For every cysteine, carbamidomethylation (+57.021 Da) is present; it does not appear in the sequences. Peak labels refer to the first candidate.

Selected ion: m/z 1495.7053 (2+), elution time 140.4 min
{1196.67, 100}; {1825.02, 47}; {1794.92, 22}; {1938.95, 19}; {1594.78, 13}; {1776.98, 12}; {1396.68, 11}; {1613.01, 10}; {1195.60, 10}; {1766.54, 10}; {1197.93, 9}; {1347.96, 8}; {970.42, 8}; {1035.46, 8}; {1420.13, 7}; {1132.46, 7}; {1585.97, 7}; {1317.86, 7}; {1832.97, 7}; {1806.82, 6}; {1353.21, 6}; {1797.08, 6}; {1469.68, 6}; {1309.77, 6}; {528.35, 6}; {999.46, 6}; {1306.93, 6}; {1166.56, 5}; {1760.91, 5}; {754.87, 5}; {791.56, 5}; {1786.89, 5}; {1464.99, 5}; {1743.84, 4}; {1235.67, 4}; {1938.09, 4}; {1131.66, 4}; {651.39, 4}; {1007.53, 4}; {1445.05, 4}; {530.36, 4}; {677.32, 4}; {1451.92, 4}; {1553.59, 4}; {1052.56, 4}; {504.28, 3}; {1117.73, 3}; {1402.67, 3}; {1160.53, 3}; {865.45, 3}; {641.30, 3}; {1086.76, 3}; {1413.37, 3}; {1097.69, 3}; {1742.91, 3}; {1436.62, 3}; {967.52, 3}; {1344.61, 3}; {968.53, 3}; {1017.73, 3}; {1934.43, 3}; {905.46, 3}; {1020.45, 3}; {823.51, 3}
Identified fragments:
  528.35 y4
  641.30 y5
  1196.67 y10
  1309.77 y11
  1396.68 y12
  1613.01 y14
  1825.02 y16
  1938.95 y17
  905.46 b8
  1052.56 b9
  1166.56 b10
  1594.78 b14
  1794.92 b16
  865.45 y7-H2O
  1347.96 y24-H2O^2
  1035.46 b9-NH3
  1776.98 b16-H2O
  1235.67 a11
  970.42 y8 or y17^2
ID: FMLGNINDFNPDTDSIPESELLEVDR(+10) (90%)
PTMs: a heavy SILAC label on R26 | Chemical formula: C123[13C]6H198N28[15N]4O47S | Calculated mass: 2989.3891 Da | Mass error: +2.3 ppm | Intensity explained: 58% | Bonds covered: 9 of 25 | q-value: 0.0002 | Protein match: Isoleucine--tRNA ligase (ileS, A6QG93) | Position in protein: 654-679 | Protein's organism: Staphylococcus aureus | Order not shown by the fragments: F1-D8, P11-D12, T13-D14, P17-L21, E23-R26

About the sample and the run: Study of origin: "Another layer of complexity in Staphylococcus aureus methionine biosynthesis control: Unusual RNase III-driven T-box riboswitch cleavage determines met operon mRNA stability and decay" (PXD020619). This one is from Staphylococcus aureus subsp. aureus str. Newman. The proteins were cleaved with trypsin. Fragmentation technique: CID. Fragments were measured at unit resolution, so match them within 0.5 m/z.